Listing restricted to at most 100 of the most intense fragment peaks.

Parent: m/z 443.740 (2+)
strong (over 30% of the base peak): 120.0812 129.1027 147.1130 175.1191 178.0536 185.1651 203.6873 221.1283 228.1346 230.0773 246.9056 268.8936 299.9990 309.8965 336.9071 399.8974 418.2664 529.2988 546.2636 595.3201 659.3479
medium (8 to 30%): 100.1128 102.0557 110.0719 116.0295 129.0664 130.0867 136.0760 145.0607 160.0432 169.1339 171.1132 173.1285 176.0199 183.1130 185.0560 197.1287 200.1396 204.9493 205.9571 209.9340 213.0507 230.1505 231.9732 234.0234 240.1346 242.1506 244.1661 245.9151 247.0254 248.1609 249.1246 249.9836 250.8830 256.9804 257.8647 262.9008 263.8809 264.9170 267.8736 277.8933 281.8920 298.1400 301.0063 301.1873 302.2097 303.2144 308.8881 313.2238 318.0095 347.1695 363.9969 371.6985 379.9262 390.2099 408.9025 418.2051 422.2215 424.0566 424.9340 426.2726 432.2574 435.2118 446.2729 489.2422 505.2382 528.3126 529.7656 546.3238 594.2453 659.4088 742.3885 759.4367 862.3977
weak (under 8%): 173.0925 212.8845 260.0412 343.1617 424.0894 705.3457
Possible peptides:
  AGVLGAAGDR (0.90)
Modifications: none
Elemental formula: C36H63N13O13
Explained intensity: 15%
Cleavages seen: 7 of 9
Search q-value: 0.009
Organism: Homo sapiens
Assigned peaks: b2 129.0664 | y1 175.1191 | a3 200.1396 | b3 228.1346 | y3 347.1695 | y4 418.2051 | y5 489.2422 | y6 546.2636 | y7 659.3479

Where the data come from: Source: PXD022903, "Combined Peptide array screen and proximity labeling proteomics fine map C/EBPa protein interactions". Derived from Homo sapiens. The protease here was trypsin. Fragmentation | HCD.